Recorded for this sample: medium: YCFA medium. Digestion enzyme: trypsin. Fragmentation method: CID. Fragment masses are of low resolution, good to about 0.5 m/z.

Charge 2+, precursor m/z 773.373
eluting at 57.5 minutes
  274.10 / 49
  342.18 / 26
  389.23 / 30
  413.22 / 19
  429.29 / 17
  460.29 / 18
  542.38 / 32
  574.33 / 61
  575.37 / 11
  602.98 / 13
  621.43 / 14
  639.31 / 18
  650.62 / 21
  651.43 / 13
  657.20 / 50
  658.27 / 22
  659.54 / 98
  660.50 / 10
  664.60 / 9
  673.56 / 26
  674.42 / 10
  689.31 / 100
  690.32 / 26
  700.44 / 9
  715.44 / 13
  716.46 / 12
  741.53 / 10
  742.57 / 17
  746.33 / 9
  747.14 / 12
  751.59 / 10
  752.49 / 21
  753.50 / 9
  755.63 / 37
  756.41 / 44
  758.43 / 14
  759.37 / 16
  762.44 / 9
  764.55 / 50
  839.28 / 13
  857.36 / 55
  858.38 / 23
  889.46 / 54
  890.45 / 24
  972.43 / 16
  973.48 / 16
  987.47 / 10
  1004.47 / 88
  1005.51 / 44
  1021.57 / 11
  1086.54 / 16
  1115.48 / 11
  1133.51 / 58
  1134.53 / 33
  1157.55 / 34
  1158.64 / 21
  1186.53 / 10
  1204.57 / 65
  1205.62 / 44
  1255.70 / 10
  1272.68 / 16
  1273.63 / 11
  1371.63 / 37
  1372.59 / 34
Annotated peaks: {"y2 +VR": 274.10, "y3 +D": 389.23, "y4 +A": 460.29, "y5 +N": 574.33, "y6 +D": 689.31, "y8 +LS": 889.46, "y9 +D": 1004.47, "y10 +E": 1133.51, "y11 +A": 1204.57, "y11++": 602.98, "y12++ +I": 659.54, "b3 +DII": 342.18, "b4 +A": 413.22, "b5 +E": 542.38, "b6 +D": 657.20, "b8 +LS": 857.36, "b9 +D": 972.43, "b10 +N": 1086.54, "b11 +A": 1157.55, "b12 +D": 1272.68, "b13 +V": 1371.63, "y7-NH3": 759.37, "y9-NH3": 987.47, "y10-H2O": 1115.48, "y11-H2O": 1186.53, "b6-H2O": 639.31, "p-H2O++": 764.55, "y5 iso1": 575.37, "b6 iso1": 658.27, "y6 iso1": 690.32, "b8 iso1": 858.38, "y8 iso1": 890.45, "y9 iso1": 1005.51, "y10 iso1": 1134.53, "b11 iso1": 1158.64, "y11 iso1": 1205.62, "b12 iso1": 1273.63, "b13 iso1": 1372.59}
First choice: DIIAEDLSDNADVR
Estimated probability: 99%
Mods: none; Matched intensity: 77%; Protein: S1 motif domain-containing protein (SAMN02745229_02969, A0A1M6AHX5); Organism: Butyrivibrio fibrisolvens